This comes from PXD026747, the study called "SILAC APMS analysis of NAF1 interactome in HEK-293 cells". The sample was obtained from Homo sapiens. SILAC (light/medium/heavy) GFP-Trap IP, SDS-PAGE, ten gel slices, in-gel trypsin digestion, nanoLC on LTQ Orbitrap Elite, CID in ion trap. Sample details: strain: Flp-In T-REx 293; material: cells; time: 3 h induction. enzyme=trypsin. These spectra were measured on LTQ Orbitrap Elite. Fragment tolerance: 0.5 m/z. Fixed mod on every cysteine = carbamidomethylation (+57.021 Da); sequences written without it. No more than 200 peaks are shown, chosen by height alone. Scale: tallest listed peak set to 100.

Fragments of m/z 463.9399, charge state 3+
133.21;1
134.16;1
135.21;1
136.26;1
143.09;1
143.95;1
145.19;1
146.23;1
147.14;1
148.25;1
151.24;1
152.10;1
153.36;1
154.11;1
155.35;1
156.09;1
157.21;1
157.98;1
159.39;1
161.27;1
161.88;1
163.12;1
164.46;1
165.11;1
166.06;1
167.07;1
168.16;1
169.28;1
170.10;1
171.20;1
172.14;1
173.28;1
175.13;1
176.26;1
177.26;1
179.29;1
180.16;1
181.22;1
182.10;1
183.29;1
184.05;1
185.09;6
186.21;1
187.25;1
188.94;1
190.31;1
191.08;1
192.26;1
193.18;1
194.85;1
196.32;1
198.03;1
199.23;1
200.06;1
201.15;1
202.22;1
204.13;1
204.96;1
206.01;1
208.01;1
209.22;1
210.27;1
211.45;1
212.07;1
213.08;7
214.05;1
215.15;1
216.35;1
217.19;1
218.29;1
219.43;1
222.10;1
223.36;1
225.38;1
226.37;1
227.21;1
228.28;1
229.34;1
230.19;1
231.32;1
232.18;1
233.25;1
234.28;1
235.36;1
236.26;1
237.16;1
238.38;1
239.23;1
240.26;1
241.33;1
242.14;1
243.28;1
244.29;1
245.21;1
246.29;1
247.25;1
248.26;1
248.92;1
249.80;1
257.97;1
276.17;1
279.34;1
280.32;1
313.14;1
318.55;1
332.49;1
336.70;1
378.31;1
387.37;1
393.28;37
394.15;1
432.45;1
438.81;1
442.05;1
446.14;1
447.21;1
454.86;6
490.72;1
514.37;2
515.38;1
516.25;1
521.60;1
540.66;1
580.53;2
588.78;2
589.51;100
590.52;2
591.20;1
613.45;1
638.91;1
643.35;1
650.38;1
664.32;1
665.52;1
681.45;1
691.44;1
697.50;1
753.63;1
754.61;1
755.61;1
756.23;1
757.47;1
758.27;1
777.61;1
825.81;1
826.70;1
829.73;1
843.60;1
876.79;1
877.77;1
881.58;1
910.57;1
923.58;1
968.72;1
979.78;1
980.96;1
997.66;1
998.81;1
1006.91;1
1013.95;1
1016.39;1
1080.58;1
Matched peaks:
a2 185.09
b2 213.08
y10^3+ or b4-H2O 393.28
y10-H2O^2+ 580.53
y10^2+ 589.51
Peptide call: LVPTHTQVPVHR(+6.02) (tentative)
Precursor neutral mass: 1388.798 Da